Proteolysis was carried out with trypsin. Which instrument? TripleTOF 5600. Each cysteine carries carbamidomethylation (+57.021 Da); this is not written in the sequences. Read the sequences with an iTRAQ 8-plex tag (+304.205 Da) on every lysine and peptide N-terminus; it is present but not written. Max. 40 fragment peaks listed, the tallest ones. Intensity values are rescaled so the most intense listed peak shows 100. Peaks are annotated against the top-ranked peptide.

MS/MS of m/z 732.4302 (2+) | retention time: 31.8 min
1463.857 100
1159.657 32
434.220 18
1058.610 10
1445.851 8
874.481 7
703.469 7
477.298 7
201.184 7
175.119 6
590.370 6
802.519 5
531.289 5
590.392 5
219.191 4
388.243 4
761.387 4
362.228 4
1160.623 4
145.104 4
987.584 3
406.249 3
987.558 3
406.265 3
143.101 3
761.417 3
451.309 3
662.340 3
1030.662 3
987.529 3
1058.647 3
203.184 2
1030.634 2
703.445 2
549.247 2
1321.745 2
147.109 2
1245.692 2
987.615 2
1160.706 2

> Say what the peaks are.
1463.857 -> precursor+, 434.220 -> y3+, 1058.610 -> y9+, 874.481 -> y7+, 703.469 -> b4+, 477.298 -> b2+, 175.119 -> y1+, 802.519 -> b5+, 590.392 -> b3+, 761.387 -> y6+, 987.558 -> y8+, 406.265 -> b1+, 662.340 -> y5+, 1030.634 -> b7+, 549.247 -> y4+

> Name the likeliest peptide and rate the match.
{"TALLVIDMQR": 0.99}

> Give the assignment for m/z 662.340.
That's y5+ at m/z 662.340, in other words the last 5 residues (IDMQR), charge 1+.

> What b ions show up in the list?
b1, b2, b3, b4, b5 and b7.